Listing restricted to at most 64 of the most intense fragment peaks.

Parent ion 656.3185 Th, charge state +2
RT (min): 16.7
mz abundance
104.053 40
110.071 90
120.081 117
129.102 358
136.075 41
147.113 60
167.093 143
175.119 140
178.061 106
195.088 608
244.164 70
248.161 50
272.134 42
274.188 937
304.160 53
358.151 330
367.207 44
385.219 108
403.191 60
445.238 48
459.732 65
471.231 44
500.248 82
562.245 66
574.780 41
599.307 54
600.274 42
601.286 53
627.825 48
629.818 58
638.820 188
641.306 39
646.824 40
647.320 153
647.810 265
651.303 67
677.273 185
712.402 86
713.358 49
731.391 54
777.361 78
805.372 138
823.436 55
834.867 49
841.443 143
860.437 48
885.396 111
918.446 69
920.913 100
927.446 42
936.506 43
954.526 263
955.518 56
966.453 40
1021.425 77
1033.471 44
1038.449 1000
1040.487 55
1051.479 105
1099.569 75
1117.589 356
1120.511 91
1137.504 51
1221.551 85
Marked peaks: 175.12 = y1 +R, 274.19 = y2 +V, 1040.49 = y10, 272.13 = b2 +RD, 1038.45 = b10, 1137.50 = b11 +V, 966.45 = y9-NH3, 1021.43 = b10-NH3, 647.32 = precursor-H2O^2+, 647.81 = precursor-NH3^2+, 120.08 = Imm-F
ID: RDGSSVFSSDVR, good, 90%
Mods: none; Chemical formula: C53H86N18O21; Precursor mass error: +0.7 ppm; Explained intensity: 35%; Cleavages seen: 3 of 11; Protein: TonB-dependent receptor plug (Celly_0671, F0RBA3); Position in protein: 628-639; Species: Cellulophaga lytica; Observed mass: 1310.622 Da; Order not shown by the fragments: R1-D2, G3-D10
Probably co-isolated: KATDGQFTSDIKDEEER, 3+, precursor 656.98. Ions: 304.16 = y2, 562.25 = y4, 677.27 = y5, 805.37 = y6, 918.45 = y7, 1120.51 = y9, 1221.55 = y10

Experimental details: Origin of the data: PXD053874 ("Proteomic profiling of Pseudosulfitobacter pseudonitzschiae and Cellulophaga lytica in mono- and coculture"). Species listed for the study: Cellulophaga lytica and Pseudosulfitobacter pseudonitzschiae. Recorded for this sample: material: cells from agar colonies; medium: RMAR agar (1.2% agar). The enzyme used for digestion was trypsin. Recorded with HCD fragmentation (instrument: Orbitrap Exploris 480).